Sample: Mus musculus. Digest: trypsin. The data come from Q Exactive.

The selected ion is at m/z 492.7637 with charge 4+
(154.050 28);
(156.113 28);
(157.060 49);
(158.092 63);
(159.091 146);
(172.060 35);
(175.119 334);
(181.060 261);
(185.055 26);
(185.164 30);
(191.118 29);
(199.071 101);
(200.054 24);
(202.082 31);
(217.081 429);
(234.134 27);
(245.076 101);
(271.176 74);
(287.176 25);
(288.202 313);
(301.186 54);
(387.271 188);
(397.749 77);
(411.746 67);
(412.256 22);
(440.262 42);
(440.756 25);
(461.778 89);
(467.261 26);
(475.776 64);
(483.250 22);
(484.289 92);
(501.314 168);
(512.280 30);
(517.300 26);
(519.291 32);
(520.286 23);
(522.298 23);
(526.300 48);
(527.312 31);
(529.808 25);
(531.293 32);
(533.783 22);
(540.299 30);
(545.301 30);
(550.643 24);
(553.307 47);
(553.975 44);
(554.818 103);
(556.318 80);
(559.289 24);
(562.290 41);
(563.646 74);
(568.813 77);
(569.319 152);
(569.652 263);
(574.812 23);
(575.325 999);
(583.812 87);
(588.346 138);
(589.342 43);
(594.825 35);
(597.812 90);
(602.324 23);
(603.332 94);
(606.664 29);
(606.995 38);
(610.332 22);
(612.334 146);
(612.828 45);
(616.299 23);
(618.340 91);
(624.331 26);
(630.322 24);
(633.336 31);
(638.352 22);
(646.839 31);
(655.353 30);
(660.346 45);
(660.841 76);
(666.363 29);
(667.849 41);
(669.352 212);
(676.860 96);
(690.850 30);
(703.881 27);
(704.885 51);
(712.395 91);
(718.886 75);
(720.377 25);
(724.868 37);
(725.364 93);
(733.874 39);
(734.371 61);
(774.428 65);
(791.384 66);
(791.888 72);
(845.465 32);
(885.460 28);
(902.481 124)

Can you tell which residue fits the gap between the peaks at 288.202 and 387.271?
Taking the difference yields 99.069, in agreement with valine (V), residue mass 99.068.

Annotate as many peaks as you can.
[(158.092, "y1-NH3"), (159.091, "imm. W"), (175.119, "y1"), (202.082, "int SN"), (217.081, "a2"), (245.076, "b2"), (271.176, "y2-NH3"), (288.202, "y2"), (301.186, "int GSK(me2)"), (387.271, "y3"), (484.289, "y4-NH3"), (501.314, "y4"), (527.312, "y13^3"), (529.808, "y9^2"), (533.783, "b9^2"), (556.318, "y14^3"), (562.290, "b10^2"), (575.325, "y15^3"), (588.346, "y5"), (594.825, "y10-NH3^2"), (597.812, "b11^2"), (616.299, "b6"), (618.340, "y16^3"), (690.850, "b12^2"), (703.881, "y12-NH3^2"), (712.395, "y12^2"), (725.364, "b13-H2O^2"), (734.371, "b13^2"), (774.428, "y6"), (791.384, "b14^2"), (791.888, "b14^2 iso1"), (845.465, "y7"), (885.460, "y8-NH3"), (902.481, "y8")]

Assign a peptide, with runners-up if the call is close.
DEGSK(me2)AFFK(me2)GAWSNVLR
Conf.: 0.85
Also possible: nothing close